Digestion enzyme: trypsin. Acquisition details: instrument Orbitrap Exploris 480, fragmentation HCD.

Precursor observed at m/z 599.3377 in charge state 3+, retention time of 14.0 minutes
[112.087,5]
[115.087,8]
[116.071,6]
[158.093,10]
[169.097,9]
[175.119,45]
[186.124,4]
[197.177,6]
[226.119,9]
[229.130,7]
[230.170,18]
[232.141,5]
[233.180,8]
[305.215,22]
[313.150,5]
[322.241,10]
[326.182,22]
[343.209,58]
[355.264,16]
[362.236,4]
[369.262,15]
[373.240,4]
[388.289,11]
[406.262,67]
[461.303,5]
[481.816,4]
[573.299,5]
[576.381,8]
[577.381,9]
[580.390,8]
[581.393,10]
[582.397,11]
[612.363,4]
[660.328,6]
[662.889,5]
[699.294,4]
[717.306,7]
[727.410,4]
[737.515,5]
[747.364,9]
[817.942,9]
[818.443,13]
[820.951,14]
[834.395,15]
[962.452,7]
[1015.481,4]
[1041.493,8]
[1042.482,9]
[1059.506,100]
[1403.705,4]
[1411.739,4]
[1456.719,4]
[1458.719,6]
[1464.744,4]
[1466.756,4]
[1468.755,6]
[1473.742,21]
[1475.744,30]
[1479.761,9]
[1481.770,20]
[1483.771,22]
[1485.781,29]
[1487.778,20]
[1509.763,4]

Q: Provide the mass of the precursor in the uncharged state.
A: The calculation (m/z − 1.00728) × 3 returns 1794.991 Da.

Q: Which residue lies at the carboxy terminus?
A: It is arginine (R).

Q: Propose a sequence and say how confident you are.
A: (+304.21)-K(+304.21)PQSSSTEPAR - confident, 99%

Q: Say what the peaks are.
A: 175.119 y1 | 343.209 y3 | 573.299 y5 | 660.328 y6 | 747.364 y7 | 834.395 y8 | 962.452 y9 | 1059.506 y10 | 737.515 b1 | 369.262 b1 2+ | 481.816 b3 2+ | 612.363 b6 2+ | 662.889 b7 2+ | 727.410 b8 2+ | 158.093 y1-NH3 | 229.130 y2-NH3 | 326.182 y3-NH3 | 1041.493 y10-H2O | 1042.482 y10-NH3 | 313.150 int(PQS) | 112.087 imm(R-NH3) | 305.215 whole tag

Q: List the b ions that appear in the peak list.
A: b1, b3, b6, b7 and b8.

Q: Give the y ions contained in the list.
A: y1, y3, y5, y6, y7, y8, y9 and y10.

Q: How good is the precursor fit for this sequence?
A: Referenced to the computed m/z of 599.3434, the error is -9.6 ppm.